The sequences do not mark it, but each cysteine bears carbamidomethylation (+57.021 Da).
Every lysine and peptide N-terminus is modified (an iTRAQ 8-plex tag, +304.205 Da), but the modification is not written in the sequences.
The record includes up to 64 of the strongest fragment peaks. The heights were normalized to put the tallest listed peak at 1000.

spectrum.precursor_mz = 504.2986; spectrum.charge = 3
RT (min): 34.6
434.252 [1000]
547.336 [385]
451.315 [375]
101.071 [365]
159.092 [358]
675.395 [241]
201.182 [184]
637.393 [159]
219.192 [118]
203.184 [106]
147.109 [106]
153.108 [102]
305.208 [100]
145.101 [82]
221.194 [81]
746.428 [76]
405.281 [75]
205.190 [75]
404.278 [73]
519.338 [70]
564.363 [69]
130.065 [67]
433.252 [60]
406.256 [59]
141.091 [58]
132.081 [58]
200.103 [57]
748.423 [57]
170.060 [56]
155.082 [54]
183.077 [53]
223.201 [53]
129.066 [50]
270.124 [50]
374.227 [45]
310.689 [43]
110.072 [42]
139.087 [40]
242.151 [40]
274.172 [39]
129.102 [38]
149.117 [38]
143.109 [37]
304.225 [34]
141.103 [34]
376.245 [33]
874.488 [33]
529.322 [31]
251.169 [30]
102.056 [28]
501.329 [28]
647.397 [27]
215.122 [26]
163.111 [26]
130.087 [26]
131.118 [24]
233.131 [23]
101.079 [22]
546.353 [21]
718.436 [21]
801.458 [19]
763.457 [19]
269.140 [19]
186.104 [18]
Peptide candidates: {"EIQAQWK": "99%"}
Theoretical neutral mass: 1509.8765 Da
Precursor neutral mass: 1509.874 Da
Residues the ladder does not order: none
Assignments: 451.315 y1, 637.393 y2, 434.252 b1, 547.336 b2, 675.395 b3, 746.428 b4, 874.488 b5, 310.689 y2-NH3^2, 748.423 y3-NH3, 529.322 b2-H2O, 406.256 a1, 519.338 a2, 647.397 a3, 718.436 a4, 200.103 int(QA), 242.151 int(IQ), 101.071 imm. Q, 159.092 imm. W

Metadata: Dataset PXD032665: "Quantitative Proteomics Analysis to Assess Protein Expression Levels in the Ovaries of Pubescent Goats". The sample under study is from Capra hircus. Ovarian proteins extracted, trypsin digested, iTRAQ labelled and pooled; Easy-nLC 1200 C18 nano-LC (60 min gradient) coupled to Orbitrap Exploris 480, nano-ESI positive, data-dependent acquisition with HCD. Sample details: strain: Anhui white goat; material: ovary; itraq mix: prepubertal and pubertal ovaries. The proteins underwent trypsin digestion.